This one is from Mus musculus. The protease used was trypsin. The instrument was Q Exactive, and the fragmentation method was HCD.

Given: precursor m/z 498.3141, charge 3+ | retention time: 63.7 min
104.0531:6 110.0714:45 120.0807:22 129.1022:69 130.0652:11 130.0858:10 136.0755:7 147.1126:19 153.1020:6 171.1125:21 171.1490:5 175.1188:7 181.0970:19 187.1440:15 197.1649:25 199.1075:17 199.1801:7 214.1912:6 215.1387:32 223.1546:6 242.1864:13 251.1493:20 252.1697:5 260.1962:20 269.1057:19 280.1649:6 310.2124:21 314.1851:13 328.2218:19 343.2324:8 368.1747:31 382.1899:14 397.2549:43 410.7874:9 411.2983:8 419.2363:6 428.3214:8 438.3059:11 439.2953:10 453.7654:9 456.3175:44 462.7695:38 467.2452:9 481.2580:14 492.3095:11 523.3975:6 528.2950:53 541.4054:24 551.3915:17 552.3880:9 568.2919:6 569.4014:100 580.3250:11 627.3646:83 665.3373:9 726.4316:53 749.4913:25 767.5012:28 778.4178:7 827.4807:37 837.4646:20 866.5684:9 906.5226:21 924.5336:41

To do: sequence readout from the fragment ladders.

The precursor at m/z 498.3141, charge 3+, has a neutral mass of 1491.920 Da.

y series, C-terminal end first, starting from the mass of water plus a proton (19.018):
y1 147.1126: +128.0948 = K
y2 260.1962: +113.0836 = L/I
y3 397.2549: +137.0587 = H
y4 528.2950: +131.0401 = M
y5 627.3646: +99.0696 = V
y6 726.4316: +99.0670 = V
y7 827.4807: +101.0491 = T
y8 924.5336: +97.0529 = P
Interval from the last y ion to the full peptide (MH+): 568.39 = a stretch that the mass alone does not identify

Series: b; read from: N-terminus; start: a proton (1.007):
b2 242.1864: +241.1791 = a gap that could be K + L/I
b3 343.2324: +101.0460 = T
b4 456.3175: +113.0851 = L/I
b5 569.4014: +113.0839 = L/I
b7 767.5012: +198.0998 = a gap that could be P + T
b8 866.5684: +99.0672 = V

Putting the steps together: [241.1791]TLLPTVVMHLK. This is not a full sequence. Each L may be isoleucine.

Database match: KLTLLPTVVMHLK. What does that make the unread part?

Gap 241.1791 -> KL (241.179)
Peptide mass: 1491.921 Da (calculated).

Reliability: near certain
Assigned peaks:
m/z 569.40: b5
m/z 627.36: y5
m/z 129.10: y1-H2O
m/z 528.30: y4
m/z 726.43: y6
m/z 110.07: immonium H
m/z 456.32: b4
m/z 397.25: y3
m/z 924.53: y8
m/z 462.77: y8(2+)
m/z 827.48: y7
m/z 215.14: int. LT
m/z 368.17: int. VMH
m/z 767.50: b7
m/z 749.49: b7-H2O
m/z 541.41: a5
m/z 171.11: int. PT-CO
m/z 906.52: y8-H2O
m/z 310.21: int. LTL-H2O
m/z 251.15: int. HL
m/z 260.20: y2
m/z 269.11: int. MH
m/z 181.10: int. PT-H2O
m/z 147.11: y1
m/z 328.22: int. LTL
m/z 199.11: int. PT
m/z 551.39: b5-H2O
m/z 187.14: int. LT-CO
m/z 481.26: int. VMHL
m/z 382.19: int. MHL
m/z 242.19: b2
m/z 314.19: y5(2+)
m/z 438.31: b4-H2O
m/z 492.31: precursor-H2O(3+)
m/z 130.09: y1-NH3
m/z 439.30: b4-NH3
m/z 467.25: int. VVMH
m/z 453.77: y8-H2O(2+)
m/z 866.57: b8
m/z 428.32: a4
m/z 343.23: b3
m/z 214.19: a2
m/z 223.15: int. HL-CO
m/z 104.05: immonium M